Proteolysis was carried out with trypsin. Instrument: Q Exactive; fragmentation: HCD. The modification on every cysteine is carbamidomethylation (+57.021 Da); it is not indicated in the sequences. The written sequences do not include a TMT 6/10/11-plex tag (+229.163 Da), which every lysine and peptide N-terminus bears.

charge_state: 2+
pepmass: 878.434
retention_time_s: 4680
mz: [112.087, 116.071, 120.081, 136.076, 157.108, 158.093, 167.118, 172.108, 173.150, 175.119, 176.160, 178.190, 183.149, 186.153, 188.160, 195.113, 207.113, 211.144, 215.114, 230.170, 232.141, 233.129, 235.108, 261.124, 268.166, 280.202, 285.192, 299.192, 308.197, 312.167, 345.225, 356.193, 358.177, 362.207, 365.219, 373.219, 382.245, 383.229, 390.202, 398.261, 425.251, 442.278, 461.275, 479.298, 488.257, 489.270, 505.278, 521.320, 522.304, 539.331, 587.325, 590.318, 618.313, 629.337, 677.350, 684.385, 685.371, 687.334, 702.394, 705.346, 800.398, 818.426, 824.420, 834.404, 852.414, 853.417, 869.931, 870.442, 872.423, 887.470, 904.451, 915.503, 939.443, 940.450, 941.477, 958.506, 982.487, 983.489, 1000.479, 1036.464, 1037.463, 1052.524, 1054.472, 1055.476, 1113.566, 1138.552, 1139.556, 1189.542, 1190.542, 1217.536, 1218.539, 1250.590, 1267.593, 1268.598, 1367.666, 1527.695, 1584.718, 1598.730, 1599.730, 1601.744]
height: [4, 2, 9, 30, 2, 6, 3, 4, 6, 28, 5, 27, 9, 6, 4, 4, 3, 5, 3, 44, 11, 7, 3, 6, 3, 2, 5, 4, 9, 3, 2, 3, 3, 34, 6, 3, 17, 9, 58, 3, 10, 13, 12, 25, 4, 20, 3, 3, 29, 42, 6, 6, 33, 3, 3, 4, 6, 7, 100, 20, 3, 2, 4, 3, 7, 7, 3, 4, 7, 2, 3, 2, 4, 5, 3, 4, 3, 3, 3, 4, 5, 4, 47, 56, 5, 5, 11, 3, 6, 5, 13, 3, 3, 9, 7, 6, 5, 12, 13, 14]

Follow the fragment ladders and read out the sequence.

The precursor appears at m/z 878.434 with charge 2+; its neutral mass is 1754.853 Da.

y series, C-terminal residue first, counted from water plus a proton (19.018):
y1 175.119: +156.101 = R
y2 232.141: +57.022 = G
y3 345.225: +113.084 = L/I
y4 442.278: +97.053 = P
y5 539.331: +97.053 = P
y6 702.394: +163.063 = Y
y8 904.451: +202.057 = a gap consistent with D + S
y10 1138.552: +234.101 = a gap consistent with A + Y, or F + S, or H + P
y11 1267.593: +129.041 = E
Whole peptide (MH+) minus the last y ion: 488.27 = a gap consistent with C(+57.02) + V, or M + Q, after taking off the terminal +229.16

b ions: N-terminus first, starting mass one proton (1.007):
b1 390.202: +389.195 = C(+57.02) with the terminal +229.16
b2 489.270: +99.068 = V
b3 618.313: +129.043 = E
b4 705.346: +87.033 = S
b5 852.414: +147.068 = F
b6 939.443: +87.029 = S
b7 1054.472: +115.029 = D
b8 1217.536: +163.064 = Y

Peptide matched to the spectrum: CVESFSDYPPLGR, computed mass 1754.850 Da. The ladders do not distinguish L from I.

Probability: 0.99
Ions assigned:
- 112.087: R-NH3 immonium
- 120.081: F immonium
- 136.076: Y immonium
- 157.108: y1-H2O
- 158.093: y1-NH3
- 167.118: int(PP-CO)
- 175.119: y1
- 183.149: int(PL-CO)
- 195.113: int(PP)
- 207.113: int(SF-CO)
- 211.144: int(PL)
- 215.114: y2-NH3
- 230.170: intact tag
- 232.141: y2
- 233.129: int(YP-CO)
- 235.108: int(SF)
- 261.124: int(YP)
- 268.166: int(PLG)
- 308.197: int(PPL)
- 345.225: y3
- 358.177: int(YPP)
- 362.207: a1
- 365.219: int(PPLG)
- 390.202: b1
- 425.251: y4-NH3
- 442.278: y4
- 461.275: a2
- 489.270: b2
- 522.304: y5-NH3
- 539.331: y5
- 590.318: a3
- 618.313: b3
- 677.350: a4
- 685.371: y6-NH3
- 687.334: b4-H2O
- 702.394: y6
- 705.346: b4
- 800.398: y7-NH3
- 824.420: a5
- 834.404: b5-H2O
- 852.414: b5
- 853.417: b5 isotope
- 904.451: y8
- 939.443: b6
- 940.450: b6 isotope
- 1036.464: b7-H2O
- 1037.463: b7-H2O isotope
- 1054.472: b7
- 1055.476: b7 isotope
- 1138.552: y10
- 1189.542: a8
- 1217.536: b8
- 1267.593: y11